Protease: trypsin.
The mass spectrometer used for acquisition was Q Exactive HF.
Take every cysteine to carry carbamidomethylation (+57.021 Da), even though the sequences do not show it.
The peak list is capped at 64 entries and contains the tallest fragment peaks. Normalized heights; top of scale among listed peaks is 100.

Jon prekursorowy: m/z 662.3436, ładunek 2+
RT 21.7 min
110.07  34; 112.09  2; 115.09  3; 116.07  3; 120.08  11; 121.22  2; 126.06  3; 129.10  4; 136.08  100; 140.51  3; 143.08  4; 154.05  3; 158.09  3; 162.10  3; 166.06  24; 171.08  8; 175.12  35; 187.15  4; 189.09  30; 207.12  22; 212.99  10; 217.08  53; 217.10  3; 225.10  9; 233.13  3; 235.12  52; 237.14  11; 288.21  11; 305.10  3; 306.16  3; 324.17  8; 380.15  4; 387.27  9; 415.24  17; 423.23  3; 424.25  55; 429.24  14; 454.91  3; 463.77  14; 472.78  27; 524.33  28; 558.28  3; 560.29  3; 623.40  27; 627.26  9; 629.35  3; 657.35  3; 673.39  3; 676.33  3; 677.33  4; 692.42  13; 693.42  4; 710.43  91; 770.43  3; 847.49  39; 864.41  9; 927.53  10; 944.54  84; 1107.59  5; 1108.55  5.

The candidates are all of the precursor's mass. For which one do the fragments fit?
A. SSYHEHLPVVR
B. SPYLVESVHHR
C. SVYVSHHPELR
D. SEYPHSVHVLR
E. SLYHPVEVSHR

The answer is D.

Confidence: confident
Peaks accounted for:
Y immonium: 136.08
y6: 710.43
y8: 944.54
y7^2+: 424.25
b2: 217.08
internal PH: 235.12
y7: 847.49
y1: 175.12
H immonium: 110.07
a2: 189.09
y4: 524.33
y5: 623.40
y8^2+: 472.78
internal PH-CO: 207.12
y7-H2O^2+: 415.24
y8-H2O^2+: 463.77
y6-H2O: 692.42
y2: 288.21
internal VH: 237.14
internal HS: 225.10
y3: 387.27
internal HSV: 324.17
b3: 380.15
internal SVHV: 423.23
internal PHSVH: 558.28
y1-NH3: 158.09
internal HSV-H2O: 306.16
R-NH3 immonium: 112.09